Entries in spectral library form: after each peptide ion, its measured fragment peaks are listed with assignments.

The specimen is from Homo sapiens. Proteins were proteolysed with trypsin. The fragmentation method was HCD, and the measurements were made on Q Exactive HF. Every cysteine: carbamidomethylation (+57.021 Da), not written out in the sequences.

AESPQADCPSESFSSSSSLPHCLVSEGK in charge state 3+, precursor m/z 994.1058
101.071 118 [Q immonium]
115.087 68
120.081 128 [F immonium]
129.102 84 [y1-H2O]
138.055 52
147.112 65 [y1]
157.097 56 [int(SP-CO)]
167.082 55 [int(SP-H2O)]
173.092 167 [a2]
185.092 60 [int(SP)]
201.087 294 [b2]
204.087 70
204.134 224 [y2]
214.118 58
216.524 222
226.118 386 [int(PQ)]
288.118 114 [b3]
295.140 56 [int(SPQ-H2O)]
297.156 168 [int(PQA)]
303.286 57
313.149 89 [int(SPQ)]
333.177 63 [y3]
384.187 84 [int(SPQA)]
402.198 52 [y4-H2O]
412.183 247 [int(PQAD)]
420.209 376 [y4]
499.214 106
513.229 78 [b5]
513.755 308 [y9 2+]
519.279 113 [y5]
566.253 68 [b6-H2O]
572.211 80 [int(PQADC)]
584.265 98 [b6]
649.857 275
705.356 64
706.350 60
787.875 59 [y15 2+]
792.402 124 [y7]
859.315 86 [b8]
892.724 90
898.404 336
899.390 251
904.922 84 [y17 2+]
921.733 76
927.412 116 [y26 3+]
929.446 74 [y8]
984.956 84
1026.504 999 [y9]
1052.478 79 [y20-H2O 2+]
1061.490 670 [y20 2+]
1139.577 64 [y10]
1141.510 287 [y21 2+]
1199.028 161 [y22 2+]
1199.525 263 [y22 2+ iso1]
1226.609 66 [y11]
1234.541 251 [y23 2+]
1290.047 52 [y24-NH3 2+]
1313.634 86 [y12]
1348.079 53
1383.659 64 [y13-NH3]
1400.664 59 [y13]
1487.716 51 [y14]
1574.714 85
1575.742 70
Probability correct: 99%

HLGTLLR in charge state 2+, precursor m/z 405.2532
102.055 81
110.072 606 [H immonium]
120.081 999
129.102 448
130.086 60
136.076 160
147.113 136
157.097 74
157.134 187
158.091 81 [y1-NH3]
167.093 66
169.097 54
171.149 382
175.119 662 [y1]
186.123 75
195.087 179
199.144 68
203.121 69
214.119 52
217.291 76
217.424 49
223.155 103 [a2]
225.099 119
231.113 237
249.123 54
251.149 73 [b2]
255.144 123
272.171 177
283.140 63
289.133 70
294.155 65
298.097 62
303.280 52
321.130 52
322.186 50
337.186 94
359.204 321
388.201 54
394.699 134
408.201 226
419.239 119
430.196 48
437.231 54
438.231 56
447.706 48
451.719 98
488.247 157
500.229 54
508.742 107
518.310 200
536.250 46
551.273 82
552.276 166
553.279 175
558.274 66
559.359 145 [y5]
624.279 47
672.443 109 [y6]
678.340 535
695.318 53
708.363 109
709.370 278
815.404 103
832.464 69
Probability correct: 90%